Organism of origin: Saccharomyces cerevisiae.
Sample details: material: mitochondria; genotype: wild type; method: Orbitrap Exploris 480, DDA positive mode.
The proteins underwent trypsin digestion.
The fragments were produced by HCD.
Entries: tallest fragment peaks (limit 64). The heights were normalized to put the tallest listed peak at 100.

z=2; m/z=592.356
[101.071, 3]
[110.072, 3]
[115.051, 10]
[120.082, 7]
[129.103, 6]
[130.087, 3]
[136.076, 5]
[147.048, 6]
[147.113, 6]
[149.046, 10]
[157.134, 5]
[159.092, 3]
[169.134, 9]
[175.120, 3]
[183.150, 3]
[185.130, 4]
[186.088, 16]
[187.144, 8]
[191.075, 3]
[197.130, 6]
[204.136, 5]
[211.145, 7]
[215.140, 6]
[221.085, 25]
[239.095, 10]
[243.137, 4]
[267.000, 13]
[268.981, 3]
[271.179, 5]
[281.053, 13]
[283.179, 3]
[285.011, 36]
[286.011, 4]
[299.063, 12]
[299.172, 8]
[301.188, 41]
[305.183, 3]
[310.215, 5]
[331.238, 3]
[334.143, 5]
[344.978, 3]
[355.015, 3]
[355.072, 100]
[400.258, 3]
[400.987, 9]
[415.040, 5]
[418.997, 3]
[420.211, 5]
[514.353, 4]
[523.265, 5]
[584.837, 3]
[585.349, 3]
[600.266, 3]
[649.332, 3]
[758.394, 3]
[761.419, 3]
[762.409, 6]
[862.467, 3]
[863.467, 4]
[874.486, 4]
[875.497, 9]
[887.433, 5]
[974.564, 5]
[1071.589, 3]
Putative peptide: LPVLILDN[+0.9840]GTK
Confidence in the match: weak
Marked peaks: y1-18 (129.103), y1-17 (130.087), y1 (147.113), a2 (183.150), b2 (211.145), y3 (305.183), b3 (310.215), y4 (420.211), y8 (874.486)